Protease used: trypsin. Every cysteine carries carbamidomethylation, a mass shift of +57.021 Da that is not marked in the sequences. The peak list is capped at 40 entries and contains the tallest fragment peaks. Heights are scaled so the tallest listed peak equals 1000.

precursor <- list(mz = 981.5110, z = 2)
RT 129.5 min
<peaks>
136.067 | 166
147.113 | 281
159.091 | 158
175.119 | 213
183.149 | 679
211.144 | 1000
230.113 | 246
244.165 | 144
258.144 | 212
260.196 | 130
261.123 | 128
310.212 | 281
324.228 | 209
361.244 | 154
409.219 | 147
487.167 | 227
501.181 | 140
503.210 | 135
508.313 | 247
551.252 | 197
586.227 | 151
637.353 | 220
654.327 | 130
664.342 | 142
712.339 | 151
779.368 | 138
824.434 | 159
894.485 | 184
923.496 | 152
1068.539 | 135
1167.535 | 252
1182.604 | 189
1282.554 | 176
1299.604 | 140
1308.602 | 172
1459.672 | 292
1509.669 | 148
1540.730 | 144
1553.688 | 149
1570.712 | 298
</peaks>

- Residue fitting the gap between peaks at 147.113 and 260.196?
  Peak-to-peak difference 113.083; matches leucine or isoleucine (L/I), residue mass 113.084.

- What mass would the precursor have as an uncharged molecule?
  That works out to 1961.007 Da: (m/z − 1.00728) × 2.

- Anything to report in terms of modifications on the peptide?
  No, none to report.

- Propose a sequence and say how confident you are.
  IPIVNNENSSGSLEFTLK (99%)

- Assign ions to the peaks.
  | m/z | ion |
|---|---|
| 147.113 | y1 |
| 183.149 | a2 |
| 211.144 | b2 |
| 258.144 | internal GSL |
| 260.196 | y2 |
| 310.212 | internal PIV |
| 324.228 | b3 |
| 361.244 | y3 |
| 508.313 | y4 |
| 637.353 | y5 |
| 1068.539 | b10 |
| 1182.604 | y11 |

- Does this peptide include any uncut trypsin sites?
  Missed cleavages: none.

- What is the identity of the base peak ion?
  For m/z 211.144, the assignment is b2: the first 2 residues (IP), charge 1+.

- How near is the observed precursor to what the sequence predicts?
  -1.6 ppm, based on a calculated m/z of 981.5126.